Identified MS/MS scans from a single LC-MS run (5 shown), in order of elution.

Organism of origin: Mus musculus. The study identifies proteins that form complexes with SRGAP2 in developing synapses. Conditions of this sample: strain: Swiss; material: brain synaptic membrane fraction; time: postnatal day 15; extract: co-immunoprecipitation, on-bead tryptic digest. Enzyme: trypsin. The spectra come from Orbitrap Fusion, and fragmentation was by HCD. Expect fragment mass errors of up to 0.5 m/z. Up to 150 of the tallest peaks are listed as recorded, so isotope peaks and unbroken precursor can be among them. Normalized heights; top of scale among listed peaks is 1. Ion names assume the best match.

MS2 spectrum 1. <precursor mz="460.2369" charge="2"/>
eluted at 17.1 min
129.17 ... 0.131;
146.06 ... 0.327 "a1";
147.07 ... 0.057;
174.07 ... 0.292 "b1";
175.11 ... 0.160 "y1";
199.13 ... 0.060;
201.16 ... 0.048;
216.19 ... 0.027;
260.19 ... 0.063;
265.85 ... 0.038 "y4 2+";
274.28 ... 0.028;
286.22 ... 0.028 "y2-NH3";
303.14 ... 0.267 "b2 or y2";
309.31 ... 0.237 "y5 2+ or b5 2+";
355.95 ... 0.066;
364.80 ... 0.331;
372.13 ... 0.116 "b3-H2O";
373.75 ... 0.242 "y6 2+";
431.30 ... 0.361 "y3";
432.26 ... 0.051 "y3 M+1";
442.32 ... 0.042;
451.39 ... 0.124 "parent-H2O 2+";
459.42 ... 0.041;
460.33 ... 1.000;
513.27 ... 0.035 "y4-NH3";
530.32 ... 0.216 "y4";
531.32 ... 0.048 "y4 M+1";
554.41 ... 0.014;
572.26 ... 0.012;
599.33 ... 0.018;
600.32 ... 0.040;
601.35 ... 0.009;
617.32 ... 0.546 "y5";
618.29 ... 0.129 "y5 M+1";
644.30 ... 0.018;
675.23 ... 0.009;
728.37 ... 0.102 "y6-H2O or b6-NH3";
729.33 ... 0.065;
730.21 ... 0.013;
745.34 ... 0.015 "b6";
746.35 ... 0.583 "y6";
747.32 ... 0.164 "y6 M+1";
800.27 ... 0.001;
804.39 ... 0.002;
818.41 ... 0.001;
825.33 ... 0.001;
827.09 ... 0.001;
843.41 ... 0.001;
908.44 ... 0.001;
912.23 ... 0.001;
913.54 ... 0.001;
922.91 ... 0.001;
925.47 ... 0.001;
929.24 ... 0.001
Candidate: (+42.01)-MESVKQR
Estimated probability: 99%
Formula: C37H66N12O13S
Neutral mass: 918.459 Da

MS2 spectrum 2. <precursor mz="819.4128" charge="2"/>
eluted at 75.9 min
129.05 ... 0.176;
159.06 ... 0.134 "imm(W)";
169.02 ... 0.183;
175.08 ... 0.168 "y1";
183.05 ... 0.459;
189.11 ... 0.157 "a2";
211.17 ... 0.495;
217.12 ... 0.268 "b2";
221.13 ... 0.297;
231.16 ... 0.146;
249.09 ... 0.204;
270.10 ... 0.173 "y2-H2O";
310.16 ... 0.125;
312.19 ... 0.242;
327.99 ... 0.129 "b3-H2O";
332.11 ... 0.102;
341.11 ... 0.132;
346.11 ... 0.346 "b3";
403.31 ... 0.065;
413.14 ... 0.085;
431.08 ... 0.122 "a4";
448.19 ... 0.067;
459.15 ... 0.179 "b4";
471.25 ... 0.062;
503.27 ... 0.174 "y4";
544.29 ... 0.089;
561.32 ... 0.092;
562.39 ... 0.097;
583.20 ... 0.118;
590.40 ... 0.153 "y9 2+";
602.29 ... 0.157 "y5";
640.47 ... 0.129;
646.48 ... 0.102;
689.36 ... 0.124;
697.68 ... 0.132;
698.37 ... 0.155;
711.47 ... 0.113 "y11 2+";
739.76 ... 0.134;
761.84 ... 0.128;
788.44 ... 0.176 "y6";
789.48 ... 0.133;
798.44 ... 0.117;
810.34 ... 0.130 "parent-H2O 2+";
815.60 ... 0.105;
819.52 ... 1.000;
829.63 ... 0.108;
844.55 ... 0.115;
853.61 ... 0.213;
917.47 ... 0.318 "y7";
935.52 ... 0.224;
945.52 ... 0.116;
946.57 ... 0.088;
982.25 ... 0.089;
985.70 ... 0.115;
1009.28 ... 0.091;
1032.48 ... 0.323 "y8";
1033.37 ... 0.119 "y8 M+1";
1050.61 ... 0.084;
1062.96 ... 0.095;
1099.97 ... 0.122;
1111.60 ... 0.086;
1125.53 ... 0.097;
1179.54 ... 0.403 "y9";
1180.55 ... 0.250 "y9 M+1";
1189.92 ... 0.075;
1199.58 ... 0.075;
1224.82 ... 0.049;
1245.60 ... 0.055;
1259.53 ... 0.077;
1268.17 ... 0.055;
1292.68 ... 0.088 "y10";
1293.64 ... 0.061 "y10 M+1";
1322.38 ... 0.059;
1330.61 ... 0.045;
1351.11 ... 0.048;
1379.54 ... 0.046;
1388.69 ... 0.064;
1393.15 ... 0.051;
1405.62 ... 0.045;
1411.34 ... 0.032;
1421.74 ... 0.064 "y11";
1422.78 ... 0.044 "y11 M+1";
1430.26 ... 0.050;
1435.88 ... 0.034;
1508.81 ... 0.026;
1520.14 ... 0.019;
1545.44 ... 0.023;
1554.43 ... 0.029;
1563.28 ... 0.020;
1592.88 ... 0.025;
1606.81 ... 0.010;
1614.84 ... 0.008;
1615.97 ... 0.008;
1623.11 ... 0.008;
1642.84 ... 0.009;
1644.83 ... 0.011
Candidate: SEELFDEWVSKLR
Estimated probability: 99%
Formula: C74H112N18O24
Neutral mass: 1636.811 Da

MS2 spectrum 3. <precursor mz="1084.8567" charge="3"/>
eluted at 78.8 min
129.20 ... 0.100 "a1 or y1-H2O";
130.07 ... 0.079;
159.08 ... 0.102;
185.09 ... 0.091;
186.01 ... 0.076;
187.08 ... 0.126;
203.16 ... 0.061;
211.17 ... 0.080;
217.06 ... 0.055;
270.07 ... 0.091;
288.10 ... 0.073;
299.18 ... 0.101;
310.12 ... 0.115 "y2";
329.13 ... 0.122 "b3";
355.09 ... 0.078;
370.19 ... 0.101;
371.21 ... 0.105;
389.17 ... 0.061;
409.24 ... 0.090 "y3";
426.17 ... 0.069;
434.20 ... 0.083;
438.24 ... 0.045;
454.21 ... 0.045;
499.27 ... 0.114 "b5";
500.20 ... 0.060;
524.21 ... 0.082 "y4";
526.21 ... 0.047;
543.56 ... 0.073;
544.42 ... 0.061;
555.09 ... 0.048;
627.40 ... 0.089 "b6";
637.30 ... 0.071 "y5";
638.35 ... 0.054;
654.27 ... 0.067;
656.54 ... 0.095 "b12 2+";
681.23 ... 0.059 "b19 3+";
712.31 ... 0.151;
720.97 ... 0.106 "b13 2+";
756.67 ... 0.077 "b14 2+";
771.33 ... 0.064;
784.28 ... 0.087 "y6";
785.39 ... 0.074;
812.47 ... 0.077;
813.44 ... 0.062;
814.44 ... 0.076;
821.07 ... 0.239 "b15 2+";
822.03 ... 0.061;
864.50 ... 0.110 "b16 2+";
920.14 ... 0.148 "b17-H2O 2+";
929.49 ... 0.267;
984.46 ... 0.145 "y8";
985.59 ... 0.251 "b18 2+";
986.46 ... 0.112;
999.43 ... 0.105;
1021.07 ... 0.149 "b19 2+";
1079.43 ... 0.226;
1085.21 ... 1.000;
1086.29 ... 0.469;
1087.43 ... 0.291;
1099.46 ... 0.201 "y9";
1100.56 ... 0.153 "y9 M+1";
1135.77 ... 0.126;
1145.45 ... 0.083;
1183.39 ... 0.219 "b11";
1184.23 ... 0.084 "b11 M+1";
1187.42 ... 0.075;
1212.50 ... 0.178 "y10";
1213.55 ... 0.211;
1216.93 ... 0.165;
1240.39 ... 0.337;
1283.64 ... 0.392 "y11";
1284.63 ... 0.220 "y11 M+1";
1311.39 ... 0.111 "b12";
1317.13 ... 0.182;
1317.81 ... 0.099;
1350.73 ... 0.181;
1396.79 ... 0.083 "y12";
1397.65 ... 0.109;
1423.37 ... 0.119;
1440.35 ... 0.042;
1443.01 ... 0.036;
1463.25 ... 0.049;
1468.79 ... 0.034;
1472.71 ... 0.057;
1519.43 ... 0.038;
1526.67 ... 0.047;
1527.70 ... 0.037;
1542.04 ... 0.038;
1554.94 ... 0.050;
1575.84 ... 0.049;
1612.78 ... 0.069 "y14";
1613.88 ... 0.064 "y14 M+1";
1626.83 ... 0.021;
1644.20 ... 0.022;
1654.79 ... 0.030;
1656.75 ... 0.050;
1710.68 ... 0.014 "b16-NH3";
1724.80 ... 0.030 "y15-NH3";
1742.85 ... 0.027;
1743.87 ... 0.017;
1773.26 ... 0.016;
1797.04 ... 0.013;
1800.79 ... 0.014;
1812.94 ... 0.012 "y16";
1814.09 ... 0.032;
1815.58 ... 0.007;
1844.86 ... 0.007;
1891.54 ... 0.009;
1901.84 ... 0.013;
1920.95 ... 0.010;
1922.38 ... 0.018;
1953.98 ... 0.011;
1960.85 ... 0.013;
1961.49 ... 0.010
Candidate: RGDGLKTENDPQEAESELALDAEFLDVYK
Estimated probability: 99%
Formula: C140H218N36O53
Neutral mass: 3251.548 Da

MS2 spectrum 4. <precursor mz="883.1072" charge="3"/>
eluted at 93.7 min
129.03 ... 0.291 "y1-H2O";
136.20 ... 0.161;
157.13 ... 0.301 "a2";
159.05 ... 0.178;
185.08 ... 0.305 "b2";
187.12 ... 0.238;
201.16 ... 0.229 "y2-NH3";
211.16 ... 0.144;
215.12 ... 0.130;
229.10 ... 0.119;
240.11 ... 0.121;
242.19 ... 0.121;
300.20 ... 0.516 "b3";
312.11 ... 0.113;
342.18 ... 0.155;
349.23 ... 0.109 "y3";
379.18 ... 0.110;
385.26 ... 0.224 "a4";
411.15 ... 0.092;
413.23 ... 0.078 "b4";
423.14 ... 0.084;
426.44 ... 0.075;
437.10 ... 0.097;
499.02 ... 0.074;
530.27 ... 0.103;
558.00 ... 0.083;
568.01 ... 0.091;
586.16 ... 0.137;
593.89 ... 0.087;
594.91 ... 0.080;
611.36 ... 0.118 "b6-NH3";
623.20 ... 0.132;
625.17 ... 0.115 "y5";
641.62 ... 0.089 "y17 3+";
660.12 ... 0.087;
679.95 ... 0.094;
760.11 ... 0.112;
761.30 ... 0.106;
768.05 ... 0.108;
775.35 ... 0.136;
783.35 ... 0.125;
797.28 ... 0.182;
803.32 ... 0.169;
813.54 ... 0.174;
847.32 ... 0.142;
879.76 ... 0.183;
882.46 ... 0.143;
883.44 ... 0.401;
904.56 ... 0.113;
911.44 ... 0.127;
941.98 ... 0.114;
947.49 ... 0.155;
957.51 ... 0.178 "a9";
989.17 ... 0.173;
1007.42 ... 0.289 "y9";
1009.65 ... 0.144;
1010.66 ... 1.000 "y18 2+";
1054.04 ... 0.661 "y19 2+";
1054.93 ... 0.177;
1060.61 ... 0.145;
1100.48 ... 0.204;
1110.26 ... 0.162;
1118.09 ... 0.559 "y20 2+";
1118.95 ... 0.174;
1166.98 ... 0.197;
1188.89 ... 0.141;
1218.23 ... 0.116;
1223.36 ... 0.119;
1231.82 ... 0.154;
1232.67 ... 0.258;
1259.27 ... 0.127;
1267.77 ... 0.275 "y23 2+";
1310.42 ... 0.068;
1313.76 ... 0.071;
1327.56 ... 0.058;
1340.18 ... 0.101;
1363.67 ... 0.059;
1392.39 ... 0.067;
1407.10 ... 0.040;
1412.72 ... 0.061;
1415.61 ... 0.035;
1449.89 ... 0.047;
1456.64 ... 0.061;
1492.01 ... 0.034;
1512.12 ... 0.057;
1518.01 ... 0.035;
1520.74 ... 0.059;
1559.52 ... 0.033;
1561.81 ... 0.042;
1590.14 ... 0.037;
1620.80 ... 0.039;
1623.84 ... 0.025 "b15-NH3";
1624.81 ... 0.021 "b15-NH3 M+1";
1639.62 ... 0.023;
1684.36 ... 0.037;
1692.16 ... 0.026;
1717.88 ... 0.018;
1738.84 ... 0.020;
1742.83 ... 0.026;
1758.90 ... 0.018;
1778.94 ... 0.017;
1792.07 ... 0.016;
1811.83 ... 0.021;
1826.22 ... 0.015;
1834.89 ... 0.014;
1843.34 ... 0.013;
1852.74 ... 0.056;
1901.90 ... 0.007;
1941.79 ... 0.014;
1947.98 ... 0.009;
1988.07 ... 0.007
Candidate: IADLQSPLFRGPDDDPATLFEMAK
Estimated probability: 99%
Formula: C118H183N29O38S
Neutral mass: 2646.300 Da

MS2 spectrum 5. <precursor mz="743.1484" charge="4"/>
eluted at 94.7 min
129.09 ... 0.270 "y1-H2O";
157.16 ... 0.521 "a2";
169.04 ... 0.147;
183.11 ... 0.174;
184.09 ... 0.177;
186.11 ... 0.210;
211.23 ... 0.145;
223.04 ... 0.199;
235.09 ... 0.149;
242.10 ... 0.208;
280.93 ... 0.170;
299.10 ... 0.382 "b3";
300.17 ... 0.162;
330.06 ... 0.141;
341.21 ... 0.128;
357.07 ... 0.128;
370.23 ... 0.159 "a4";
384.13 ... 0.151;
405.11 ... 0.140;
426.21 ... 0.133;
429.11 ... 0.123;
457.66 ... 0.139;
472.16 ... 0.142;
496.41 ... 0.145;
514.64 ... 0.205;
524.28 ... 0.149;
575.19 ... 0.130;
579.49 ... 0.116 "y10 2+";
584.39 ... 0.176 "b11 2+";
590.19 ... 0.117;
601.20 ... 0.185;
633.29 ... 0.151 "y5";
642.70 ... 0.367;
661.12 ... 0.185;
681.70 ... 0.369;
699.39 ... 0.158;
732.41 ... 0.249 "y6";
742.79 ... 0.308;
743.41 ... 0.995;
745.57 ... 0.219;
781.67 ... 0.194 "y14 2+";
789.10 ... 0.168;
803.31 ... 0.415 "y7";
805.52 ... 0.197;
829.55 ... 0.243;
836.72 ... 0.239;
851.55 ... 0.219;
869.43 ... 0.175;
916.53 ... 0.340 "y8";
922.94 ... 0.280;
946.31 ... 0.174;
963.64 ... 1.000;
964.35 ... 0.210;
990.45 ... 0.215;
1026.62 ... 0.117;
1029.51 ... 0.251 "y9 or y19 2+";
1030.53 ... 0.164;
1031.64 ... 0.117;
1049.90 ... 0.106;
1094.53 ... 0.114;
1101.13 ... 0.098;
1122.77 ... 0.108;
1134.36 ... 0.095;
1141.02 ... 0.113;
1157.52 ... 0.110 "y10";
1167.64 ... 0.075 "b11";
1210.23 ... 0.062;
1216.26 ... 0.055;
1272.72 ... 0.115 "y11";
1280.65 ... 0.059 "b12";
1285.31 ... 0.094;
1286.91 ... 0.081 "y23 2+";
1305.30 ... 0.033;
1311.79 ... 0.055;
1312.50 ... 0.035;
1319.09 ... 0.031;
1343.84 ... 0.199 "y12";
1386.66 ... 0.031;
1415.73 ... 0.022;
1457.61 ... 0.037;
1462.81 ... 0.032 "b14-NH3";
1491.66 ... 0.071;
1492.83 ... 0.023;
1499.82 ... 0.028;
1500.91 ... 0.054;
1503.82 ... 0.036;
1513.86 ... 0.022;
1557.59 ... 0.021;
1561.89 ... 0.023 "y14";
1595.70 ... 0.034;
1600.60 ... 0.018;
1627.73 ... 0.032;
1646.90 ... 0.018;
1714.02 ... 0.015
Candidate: AINVQEEKIAALQAFADQLIAVDHYAK
Estimated probability: 95%
Formula: C134H213N35O41
Neutral mass: 2968.564 Da